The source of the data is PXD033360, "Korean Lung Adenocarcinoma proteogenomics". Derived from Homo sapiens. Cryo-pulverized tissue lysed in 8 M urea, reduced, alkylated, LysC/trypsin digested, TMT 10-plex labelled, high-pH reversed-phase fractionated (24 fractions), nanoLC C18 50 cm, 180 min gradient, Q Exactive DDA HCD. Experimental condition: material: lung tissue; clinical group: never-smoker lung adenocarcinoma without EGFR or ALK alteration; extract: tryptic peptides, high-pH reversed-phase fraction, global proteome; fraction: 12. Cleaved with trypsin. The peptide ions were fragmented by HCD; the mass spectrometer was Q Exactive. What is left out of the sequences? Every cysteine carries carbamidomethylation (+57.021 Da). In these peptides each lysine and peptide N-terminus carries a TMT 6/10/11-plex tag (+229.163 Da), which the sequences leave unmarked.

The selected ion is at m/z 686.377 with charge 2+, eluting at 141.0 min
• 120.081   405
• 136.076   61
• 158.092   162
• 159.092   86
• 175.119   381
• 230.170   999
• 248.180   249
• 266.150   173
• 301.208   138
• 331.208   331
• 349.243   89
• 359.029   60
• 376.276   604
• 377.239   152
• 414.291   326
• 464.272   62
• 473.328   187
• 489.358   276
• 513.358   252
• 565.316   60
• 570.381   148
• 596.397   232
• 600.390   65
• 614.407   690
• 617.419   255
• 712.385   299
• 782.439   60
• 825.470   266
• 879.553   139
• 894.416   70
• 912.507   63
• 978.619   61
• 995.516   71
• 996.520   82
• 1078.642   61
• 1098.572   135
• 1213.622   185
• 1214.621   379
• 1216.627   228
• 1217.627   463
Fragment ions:
- 175.119: y1+
- 331.208: y3+
- 995.516: y9+
- 377.239: b1+
- 464.272: b2+
- 565.316: b3+
- 712.385: b4+
- 825.470: b5+
- 912.507: b6+
- 1098.572: b8+
- 158.092: y1-NH3+
- 349.243: a1+
- 120.081: F immonium
- 230.170: whole tag
- 996.520: y9+ M+1
Possible peptides:
1. FSTFISEGVR (firm)
Elemental formula: C60[13C]4H99N14[15N]O18 | Monoisotopic mass: 1370.7397 Da | Matched intensity: 39% | Bond coverage: 9 of 9 | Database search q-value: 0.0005 | Protein: Transcription initiation factor TFIID subunit 6 (TAF6, P49848) | Organism: Homo sapiens | Measured neutral mass: 1370.739 Da